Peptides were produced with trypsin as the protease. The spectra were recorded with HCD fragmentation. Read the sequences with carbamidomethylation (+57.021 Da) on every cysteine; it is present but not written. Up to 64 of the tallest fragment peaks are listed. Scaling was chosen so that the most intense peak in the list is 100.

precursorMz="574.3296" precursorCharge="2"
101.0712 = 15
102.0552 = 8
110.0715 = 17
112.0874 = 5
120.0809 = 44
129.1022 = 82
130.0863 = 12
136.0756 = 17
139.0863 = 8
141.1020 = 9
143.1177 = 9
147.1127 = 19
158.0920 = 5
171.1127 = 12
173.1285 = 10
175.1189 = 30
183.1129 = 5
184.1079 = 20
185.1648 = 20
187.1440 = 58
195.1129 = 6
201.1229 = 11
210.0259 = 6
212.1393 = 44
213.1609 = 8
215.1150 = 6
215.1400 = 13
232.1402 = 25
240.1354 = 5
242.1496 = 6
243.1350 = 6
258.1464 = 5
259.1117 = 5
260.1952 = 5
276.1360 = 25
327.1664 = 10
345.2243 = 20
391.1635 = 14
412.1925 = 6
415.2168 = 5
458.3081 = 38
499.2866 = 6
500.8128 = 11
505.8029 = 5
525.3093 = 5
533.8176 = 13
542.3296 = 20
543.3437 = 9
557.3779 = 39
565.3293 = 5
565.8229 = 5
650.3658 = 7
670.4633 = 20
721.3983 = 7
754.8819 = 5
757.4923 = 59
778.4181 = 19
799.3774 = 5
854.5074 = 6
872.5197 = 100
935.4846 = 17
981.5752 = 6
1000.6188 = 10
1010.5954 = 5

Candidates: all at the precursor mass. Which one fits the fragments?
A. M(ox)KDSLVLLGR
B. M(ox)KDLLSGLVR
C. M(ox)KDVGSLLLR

A, i.e. M(ox)KDSLVLLGR.

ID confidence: 0.99
Fragment assignments:
- 872.5197: y8
- 757.4923: y7
- 212.1393: b2-64
- 557.3779: y5
- 458.3081: y4
- 175.1189: y1
- 232.1402: y2
- 276.1360: b2
- 670.4633: y6
- 345.2243: y3
- 185.1648: int. LV-28
- 542.3296: precursor-64(2+)
- 391.1635: b3
- 171.1127: int. LG
- 201.1229: int. SL
- 500.8128: y9(2+)
- 173.1285: int. SL-28
- 1000.6188: y9
- 327.1664: b3-64
- 143.1177: int. LG-28
- 213.1609: int. LV
- 215.1150: y2-17
- 854.5074: y8-18
- 158.0920: y1-17
- 112.0874: R-17 immonium
- 259.1117: b2-17
- 183.1129: int. SL-18
- 415.2168: int. DSLV